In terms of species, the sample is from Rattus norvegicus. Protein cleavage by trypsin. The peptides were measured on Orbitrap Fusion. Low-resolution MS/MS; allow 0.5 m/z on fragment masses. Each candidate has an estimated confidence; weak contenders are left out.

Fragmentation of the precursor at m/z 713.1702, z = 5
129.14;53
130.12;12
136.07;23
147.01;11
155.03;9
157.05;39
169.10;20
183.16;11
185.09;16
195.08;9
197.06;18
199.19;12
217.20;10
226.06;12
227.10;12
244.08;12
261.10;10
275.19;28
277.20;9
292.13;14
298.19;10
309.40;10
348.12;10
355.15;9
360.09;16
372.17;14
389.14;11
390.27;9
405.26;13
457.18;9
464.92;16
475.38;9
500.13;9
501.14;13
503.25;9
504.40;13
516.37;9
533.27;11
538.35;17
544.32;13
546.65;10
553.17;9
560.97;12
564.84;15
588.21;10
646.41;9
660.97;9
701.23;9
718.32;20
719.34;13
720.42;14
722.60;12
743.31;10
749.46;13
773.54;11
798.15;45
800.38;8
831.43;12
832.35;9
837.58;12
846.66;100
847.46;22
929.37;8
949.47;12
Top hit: ATKSPEEGAETPVYLALLPPGAEGPHGQFVQDKK
How sure: 90%
Not ruled out: none
Monoisotopic mass: 3560.8151 Da | Share of listed intensity explained: 32% | Bond coverage: 7 of 33 | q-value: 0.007 | Measured neutral mass: 3560.815 Da
Peak labels: 129.14 [y1-H2O+]; 136.07 [imm(Y)]; 147.01 [y1+]; 155.03 [b2-H2O+]; 275.19 [y2+]; 372.17 [b7++ or y3-H2O+]; 743.31 [b7+]; 798.15 [y15++]; 800.38 [b8+]; 846.66 [y16++]; 949.47 [y8+]